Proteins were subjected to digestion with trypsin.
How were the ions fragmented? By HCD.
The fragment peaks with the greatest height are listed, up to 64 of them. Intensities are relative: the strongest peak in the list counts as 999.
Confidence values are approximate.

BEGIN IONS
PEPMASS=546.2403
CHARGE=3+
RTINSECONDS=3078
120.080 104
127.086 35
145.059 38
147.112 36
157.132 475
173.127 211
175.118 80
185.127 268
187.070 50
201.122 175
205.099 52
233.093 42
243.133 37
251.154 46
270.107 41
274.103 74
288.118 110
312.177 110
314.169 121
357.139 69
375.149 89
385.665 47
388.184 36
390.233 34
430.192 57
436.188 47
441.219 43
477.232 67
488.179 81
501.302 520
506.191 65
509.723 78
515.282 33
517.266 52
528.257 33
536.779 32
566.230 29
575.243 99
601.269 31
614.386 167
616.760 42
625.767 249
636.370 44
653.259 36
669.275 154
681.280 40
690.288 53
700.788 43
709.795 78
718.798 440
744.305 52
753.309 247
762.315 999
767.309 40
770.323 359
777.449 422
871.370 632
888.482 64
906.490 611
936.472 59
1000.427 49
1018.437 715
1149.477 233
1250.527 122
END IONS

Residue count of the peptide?
13 residues in total.

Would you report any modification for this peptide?
Yes, report N-ethylmaleimide on C10.

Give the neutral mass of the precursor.
Multiplying (m/z − 1.00728) by 3 gives a neutral mass of 1635.699 Da.

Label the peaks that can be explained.
175.118 is y1 +R, 312.177 is y2 +H, 441.219 is y3 +E, 669.275 is y4 +C[Nethylmaleimide], 770.323 is y5 +T, 385.665 is y5^2, 871.370 is y6 +T, 436.188 is y6^2, 1018.437 is y7 +F, 509.723 is y7^2, 1149.477 is y8 +M, 575.243 is y8^2, 1250.527 is y9 +T, 625.767 is y9^2, 690.288 is y10^2 +E, 718.798 is y11^2 +G, 762.315 is y12^2 +S, 201.122 is b2 +IS, 1000.427 is y7-H2O, 616.760 is y9-H2O^2, 681.280 is y10-H2O^2, 709.795 is y11-H2O^2, 601.269 is b6-H2O, 173.127 is a2, 145.059 is int SG, 187.070 is int GE, 205.099 is int TM-CO, 233.093 is int TM, 270.107 is int GET-H2O, 274.103 is int SGE, 288.118 is int GET, 375.149 is int SGET, 120.080 is immonium F

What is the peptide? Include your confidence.
ISGETMFTTC[Nethylmaleimide]EHR
Conf.: very strong, 99%
Looks chimeric with: ALEYIPASVK, 2+, precursor 545.81. Ions: 147.112 is y1, 185.127 is b2, 314.169 is b3, 477.232 is b4, 501.302 is y5, 614.386 is y6, 777.449 is y7, 906.490 is y8